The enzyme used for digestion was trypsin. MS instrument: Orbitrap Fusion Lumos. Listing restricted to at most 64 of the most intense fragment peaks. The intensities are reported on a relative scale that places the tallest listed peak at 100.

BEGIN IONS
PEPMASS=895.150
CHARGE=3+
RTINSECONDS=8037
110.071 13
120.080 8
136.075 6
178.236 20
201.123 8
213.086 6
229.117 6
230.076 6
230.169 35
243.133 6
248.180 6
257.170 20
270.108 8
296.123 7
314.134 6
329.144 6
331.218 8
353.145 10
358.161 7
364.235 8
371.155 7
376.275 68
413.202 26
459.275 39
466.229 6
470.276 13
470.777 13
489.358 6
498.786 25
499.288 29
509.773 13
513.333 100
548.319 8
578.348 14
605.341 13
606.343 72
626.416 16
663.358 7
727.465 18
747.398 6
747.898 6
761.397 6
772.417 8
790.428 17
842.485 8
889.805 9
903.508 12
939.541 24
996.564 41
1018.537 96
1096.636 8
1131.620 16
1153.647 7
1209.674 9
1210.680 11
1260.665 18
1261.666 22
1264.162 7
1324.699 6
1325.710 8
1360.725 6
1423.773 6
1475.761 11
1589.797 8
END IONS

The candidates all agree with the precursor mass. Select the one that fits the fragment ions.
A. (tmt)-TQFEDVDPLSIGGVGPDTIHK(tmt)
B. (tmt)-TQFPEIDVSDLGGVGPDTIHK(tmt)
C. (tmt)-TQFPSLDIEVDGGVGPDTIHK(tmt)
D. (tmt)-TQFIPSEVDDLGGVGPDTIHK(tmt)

C

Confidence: 99%
Peak identities: {"110.071": "imm. H", "120.080": "imm. F", "201.123": "internal SL", "213.086": "internal PD", "229.117": "internal LD", "230.076": "internal DGG", "230.169": "whole tag", "243.133": "internal IE", "257.170": "y(2)++", "270.108": "internal GPD", "296.123": "internal PDT-H2O", "314.134": "internal PDT", "329.144": "internal VDGG", "331.218": "b(1)", "358.161": "internal DIE", "364.235": "y(4)++", "371.155": "internal GPDT", "376.275": "y(1)", "413.202": "internal PSLD", "459.275": "b(2)", "470.276": "y(6)++", "470.777": "y(6)++ isotope", "498.786": "y(7)++", "499.288": "y(7)++ isotope", "513.333": "y(2)", "548.319": "y(8)++", "578.348": "a(3)", "605.341": "y(10)++", "606.343": "b(3)", "626.416": "y(3)", "727.465": "y(4)", "772.417": "b(5)-H2O", "790.428": "b(5)", "842.485": "y(5)", "903.508": "b(6)", "939.541": "y(6)", "996.564": "y(7)", "1018.537": "b(7)", "1131.620": "b(8)", "1209.674": "y(10)", "1210.680": "y(10) isotope", "1260.665": "b(9)", "1261.666": "b(9) isotope", "1324.699": "y(11)", "1325.710": "y(11) isotope", "1423.773": "y(12)"}